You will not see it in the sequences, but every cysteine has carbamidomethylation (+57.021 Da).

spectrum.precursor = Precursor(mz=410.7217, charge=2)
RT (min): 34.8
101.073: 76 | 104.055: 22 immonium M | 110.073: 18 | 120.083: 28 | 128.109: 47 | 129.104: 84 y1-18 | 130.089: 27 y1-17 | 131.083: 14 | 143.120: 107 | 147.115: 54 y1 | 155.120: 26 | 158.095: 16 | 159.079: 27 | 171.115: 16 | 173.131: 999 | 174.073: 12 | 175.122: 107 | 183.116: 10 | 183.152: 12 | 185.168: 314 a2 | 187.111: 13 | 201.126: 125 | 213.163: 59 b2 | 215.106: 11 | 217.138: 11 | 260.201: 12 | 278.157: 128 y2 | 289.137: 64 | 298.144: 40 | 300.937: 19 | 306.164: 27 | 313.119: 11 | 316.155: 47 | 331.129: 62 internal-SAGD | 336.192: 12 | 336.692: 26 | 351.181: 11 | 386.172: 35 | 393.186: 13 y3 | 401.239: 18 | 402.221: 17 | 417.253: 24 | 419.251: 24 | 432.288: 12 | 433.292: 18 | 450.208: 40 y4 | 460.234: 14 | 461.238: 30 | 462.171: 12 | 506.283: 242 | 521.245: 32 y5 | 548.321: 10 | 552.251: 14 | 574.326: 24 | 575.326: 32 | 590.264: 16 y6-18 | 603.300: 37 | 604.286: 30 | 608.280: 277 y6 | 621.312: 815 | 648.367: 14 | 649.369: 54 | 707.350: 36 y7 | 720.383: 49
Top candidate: LVSAGDMK [99%]
Mods: none | Theoretical neutral mass: 819.4160 Da | Error: +15.6 ppm | Share of listed intensity explained: 25% | Cleavages seen: 7 of 7 | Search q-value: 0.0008 | From protein: Large ribosomal subunit protein bL35 (rpmI, A0A1D2KL98) | Residues: 49-56 | Protein's organism: Brochothrix thermosphacta | Measured neutral mass: 819.429 Da

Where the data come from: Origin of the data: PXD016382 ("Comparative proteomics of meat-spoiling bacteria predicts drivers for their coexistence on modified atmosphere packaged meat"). Experimental condition: material: bacterial cells; medium: meat simulation medium; time: exponential growth phase. Digestion of the proteins employed trypsin. Setup: Q Exactive HF-X, HCD.